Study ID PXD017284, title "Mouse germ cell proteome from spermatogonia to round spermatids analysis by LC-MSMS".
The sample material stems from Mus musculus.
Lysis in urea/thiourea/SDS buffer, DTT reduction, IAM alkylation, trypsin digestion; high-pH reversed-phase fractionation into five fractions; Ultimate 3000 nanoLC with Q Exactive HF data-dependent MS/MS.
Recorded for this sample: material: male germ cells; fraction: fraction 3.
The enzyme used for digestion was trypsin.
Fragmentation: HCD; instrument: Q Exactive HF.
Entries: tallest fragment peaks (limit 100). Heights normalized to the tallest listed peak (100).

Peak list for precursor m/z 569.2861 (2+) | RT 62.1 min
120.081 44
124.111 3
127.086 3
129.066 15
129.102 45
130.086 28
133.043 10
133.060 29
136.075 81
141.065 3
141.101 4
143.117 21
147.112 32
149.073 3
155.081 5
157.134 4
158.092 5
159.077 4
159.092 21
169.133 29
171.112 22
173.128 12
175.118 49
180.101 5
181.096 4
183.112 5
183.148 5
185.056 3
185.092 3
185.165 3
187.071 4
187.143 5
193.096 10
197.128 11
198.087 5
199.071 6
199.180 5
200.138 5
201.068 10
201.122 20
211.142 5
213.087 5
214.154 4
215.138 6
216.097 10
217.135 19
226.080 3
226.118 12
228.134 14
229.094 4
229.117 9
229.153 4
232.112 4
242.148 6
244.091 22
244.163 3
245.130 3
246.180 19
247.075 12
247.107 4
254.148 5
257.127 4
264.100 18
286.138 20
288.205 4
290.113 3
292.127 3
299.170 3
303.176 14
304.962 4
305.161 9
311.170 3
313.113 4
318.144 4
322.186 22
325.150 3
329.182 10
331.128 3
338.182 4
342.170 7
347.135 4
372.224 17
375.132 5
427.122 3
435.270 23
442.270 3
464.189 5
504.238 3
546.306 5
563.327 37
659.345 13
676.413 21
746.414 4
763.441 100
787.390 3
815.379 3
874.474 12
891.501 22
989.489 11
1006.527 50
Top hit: MN[+0.9840]QSLQLFR
Confidence in the match: near certain
Formula: C49H80N14O15S
Theoretical neutral mass: 1136.5648 Da
Precursor error: -6.3 ppm
Share of listed intensity explained: 35%
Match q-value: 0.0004
Protein match: DNA mismatch repair protein Msh6 (Msh6, P54276)
Neutral mass: 1136.558 Da
Matched peaks:
120.081	imm. F
158.092	y1-17
175.118	y1
247.075	b2
305.161	y2-17
311.170	int QSL-18
322.186	y2
329.182	int QSL
347.135	a3
375.132	b3
435.270	y3
546.306	y4-17
563.327	y4
676.413	y5
746.414	y6-17
763.441	y6
874.474	y7-17
891.501	y7
1006.527	y8